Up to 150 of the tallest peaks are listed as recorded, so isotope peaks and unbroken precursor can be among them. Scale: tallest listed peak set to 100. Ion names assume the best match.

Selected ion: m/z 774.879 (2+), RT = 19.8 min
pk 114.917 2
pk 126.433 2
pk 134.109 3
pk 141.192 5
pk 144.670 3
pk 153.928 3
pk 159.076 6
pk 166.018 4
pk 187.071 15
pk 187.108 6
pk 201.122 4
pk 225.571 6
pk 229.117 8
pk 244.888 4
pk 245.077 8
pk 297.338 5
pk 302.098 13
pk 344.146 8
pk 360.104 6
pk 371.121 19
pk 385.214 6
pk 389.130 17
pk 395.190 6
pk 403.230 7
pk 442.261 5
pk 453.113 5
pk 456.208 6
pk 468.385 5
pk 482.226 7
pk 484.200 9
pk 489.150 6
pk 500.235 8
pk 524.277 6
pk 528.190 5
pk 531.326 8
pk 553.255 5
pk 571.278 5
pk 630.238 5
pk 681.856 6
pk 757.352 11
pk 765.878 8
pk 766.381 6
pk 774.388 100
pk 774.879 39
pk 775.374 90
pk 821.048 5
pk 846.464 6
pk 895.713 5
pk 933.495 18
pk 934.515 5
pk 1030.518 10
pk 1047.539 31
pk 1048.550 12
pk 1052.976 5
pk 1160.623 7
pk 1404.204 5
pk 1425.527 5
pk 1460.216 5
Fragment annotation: y(4)+ at 403.23; y(5)+ +K at 531.33; y(8)+ +SID at 846.46; y(9)+ +S at 933.50; y(10)+ +N at 1047.54; y(10)++ at 524.28; y(11)+ +I at 1160.62; y(13)++ +DS at 681.86; b(2)+ +DA at 187.07; b(3)+ +D at 302.10; b(4)+ +S at 389.13; y(2)-NH3+ at 201.12; y(10)-NH3+ at 1030.52; b(4)-H2O+ at 371.12; b(5)-H2O+ at 484.20; a(2)+ at 159.08; p-H2O++ at 765.88; p++ at 774.88; internal ID at 229.12; p-H2O++ M+1 at 766.38; y(10)+ M+1 at 1048.55
Call: DADSINSSIDKQGAK (0.99)
Modifications: none | Formula: C62H105N19O27 | Share of listed intensity explained: 41% | Bonds covered: 8 of 14 | Order taken from the database: D1-A2, S8-D10, Q12-K15

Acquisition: Experimental condition: run type: standard. Peptide fragmentation: HCD. Origin: chemical peptide synthesis.